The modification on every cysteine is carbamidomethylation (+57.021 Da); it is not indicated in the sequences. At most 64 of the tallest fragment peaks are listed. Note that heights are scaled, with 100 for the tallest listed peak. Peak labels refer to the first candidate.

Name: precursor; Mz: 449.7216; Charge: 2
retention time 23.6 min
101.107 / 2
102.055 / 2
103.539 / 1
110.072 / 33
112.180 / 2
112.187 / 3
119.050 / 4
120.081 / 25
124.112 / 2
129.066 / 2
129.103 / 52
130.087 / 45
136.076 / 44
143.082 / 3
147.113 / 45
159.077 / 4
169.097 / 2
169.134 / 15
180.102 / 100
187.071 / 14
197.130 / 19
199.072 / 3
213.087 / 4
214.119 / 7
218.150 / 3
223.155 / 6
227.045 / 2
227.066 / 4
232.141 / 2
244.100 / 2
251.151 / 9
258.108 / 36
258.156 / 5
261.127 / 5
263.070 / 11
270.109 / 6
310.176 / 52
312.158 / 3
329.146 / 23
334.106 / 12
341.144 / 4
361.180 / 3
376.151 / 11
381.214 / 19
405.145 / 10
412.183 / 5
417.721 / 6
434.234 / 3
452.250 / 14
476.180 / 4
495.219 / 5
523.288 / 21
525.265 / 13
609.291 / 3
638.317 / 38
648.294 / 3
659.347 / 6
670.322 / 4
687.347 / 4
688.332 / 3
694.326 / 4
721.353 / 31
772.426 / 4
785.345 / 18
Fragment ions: 101.107 imm K | 129.103 y1-H2O | 130.087 y1-NH3 | 136.076 imm Y | 147.113 y1 | 197.130 b2-CH4SO | 214.119 internal AAA | 258.108 internal DAA | 261.127 b2 | 310.176 y2 | 312.158 b3-CH4SO | 329.146 internal DAAA | 334.106 internal M[Oxidation]DA | 376.151 b3 | 381.214 y3 | 405.145 internal M[Oxidation]DAA | 417.721 p-CH4SO++ | 452.250 y4 | 523.288 y5 | 525.265 b6-CH4SO | 638.317 y6 | 688.332 b7-CH4SO | 721.353 y7-CH4SO | 785.345 y7
Match: LM[Oxidation]DAAAYK (prob. 99%)
Monoisotopic mass: 897.4266 Da
Mass error: +2.3 ppm
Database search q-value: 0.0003
From protein: Glycine cleavage system H protein (gcvH, S6A8S1)
Location: 111-118
Observed mass: 897.429 Da
Residues whose order the peaks leave open: none

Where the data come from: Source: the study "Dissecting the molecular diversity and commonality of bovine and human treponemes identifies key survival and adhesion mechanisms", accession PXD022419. The sample: organism: Treponema pedis; material: cell pellet. Enzymatic digestion was performed using trypsin. What were the spectra measured on? Q Exactive.